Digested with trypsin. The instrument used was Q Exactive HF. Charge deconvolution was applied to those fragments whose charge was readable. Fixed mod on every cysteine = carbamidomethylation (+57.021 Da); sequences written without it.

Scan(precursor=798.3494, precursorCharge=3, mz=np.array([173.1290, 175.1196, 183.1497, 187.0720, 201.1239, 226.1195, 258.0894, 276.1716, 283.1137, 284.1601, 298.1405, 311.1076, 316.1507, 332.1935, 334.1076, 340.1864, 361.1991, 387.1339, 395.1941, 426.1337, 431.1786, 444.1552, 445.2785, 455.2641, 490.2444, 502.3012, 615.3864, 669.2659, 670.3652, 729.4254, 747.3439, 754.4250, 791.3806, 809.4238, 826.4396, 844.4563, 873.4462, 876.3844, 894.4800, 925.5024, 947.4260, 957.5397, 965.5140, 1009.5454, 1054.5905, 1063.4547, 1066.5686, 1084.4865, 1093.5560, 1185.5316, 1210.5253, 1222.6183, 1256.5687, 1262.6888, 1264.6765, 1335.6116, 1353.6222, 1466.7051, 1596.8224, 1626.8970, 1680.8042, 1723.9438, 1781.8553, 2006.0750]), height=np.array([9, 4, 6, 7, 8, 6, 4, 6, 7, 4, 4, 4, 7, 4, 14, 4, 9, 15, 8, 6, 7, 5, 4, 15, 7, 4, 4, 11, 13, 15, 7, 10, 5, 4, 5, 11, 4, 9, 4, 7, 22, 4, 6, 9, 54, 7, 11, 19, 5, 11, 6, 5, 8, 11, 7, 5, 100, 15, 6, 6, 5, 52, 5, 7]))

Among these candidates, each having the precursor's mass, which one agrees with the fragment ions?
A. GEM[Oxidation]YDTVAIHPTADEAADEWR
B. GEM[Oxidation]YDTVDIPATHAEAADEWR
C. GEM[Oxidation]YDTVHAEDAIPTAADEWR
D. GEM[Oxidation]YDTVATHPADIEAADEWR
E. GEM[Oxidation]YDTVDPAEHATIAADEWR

B

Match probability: 99%
Labelled peaks:
y1: 175.1196
b2: 187.0720
DTV-H2O internal: 298.1405
DTV internal: 316.1507
b3: 334.1076
y2: 361.1991
M[Oxidation]YD internal: 426.1337
DTVD internal: 431.1786
y3: 490.2444
y6: 747.3439
y7: 876.3844
y8: 947.4260
y9: 1084.4865
y10: 1185.5316
y11: 1256.5687
y12-H2O: 1335.6116
y12: 1353.6222
y13: 1466.7051
y15: 1680.8042
y16: 1781.8553